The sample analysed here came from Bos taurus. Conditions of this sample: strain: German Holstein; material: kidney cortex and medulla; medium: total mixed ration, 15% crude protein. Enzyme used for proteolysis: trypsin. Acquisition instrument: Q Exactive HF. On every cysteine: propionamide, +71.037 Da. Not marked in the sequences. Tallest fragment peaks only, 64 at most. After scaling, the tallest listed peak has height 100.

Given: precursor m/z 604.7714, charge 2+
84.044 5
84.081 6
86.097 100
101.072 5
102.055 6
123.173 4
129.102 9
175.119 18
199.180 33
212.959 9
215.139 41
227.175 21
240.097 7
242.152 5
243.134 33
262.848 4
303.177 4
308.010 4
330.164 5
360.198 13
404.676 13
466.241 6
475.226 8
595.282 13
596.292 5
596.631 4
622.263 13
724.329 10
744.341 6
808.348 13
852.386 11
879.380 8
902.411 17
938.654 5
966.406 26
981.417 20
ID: IESAWM(ox)DGQR [99%]
Modified residues: oxidation on M6; Precursor error: -0.8 ppm; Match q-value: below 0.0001; Species: Bos taurus; Stretches of unproven order: I1-E2
Assigned peaks:
y1 175.119
y2 303.177
y3 360.198
y4 475.226
y5 622.263
y6 808.348
y6^2 404.676
y7 879.380
y8 966.406
b2 243.134
b3 330.164
y6-CH4SO 744.341
y8-CH4SO 902.411
a2 215.139
immonium E-H2O 84.044
immonium L/I 86.097
immonium Q 101.072
immonium E 102.055